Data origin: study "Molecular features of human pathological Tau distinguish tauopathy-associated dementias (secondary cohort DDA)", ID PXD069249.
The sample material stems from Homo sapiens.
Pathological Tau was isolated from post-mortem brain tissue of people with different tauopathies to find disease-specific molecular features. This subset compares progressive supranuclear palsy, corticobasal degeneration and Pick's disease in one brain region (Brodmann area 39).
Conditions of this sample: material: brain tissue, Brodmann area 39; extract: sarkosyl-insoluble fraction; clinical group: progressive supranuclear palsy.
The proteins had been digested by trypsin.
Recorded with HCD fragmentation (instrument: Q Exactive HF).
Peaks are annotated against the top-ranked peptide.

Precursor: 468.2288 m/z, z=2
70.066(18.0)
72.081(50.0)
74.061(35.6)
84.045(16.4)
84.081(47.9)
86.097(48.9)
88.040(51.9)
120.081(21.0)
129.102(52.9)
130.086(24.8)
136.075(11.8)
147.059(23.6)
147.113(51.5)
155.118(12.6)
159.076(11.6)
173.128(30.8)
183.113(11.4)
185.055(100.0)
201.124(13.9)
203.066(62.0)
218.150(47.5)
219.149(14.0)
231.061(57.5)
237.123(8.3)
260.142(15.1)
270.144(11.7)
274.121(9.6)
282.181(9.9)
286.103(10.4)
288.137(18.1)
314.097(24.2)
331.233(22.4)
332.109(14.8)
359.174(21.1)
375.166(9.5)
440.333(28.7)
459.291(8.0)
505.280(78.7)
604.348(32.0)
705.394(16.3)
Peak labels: 505.280 = y4; 203.066 = a2; 231.061 = b2; 129.102 = y1-H2O; 88.040 = a1; 147.113 = y1; 72.081 = V immonium; 86.097 = L/I immonium; 84.081 = K-NH3 immonium; 218.150 = y2; 74.061 = T immonium; 604.348 = y5; 130.086 = y1-NH3; 314.097 = b3-H2O; 331.233 = y3; 359.174 = int(C(pam)LA); 288.137 = int(C(pam)L); 705.394 = y6; 260.142 = int(C(pam)L-CO); 332.109 = b3; 201.124 = y2-NH3; 274.121 = int(VC(pam)); 375.166 = int(TVC(pam))
What it could be:
#1 DDTVC(pam)LAK (90%)
PTMs: propionamide on C5
Formula: C38H66N10O15S
Theoretical neutral mass: 934.4430 Da
Error: +0.1 ppm
Bond coverage: 6 of 7
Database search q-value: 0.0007
Source protein: Serotransferrin (TF, P02787)
Protein positions: 652-659
Taxon: Homo sapiens
Order not shown by the fragments: none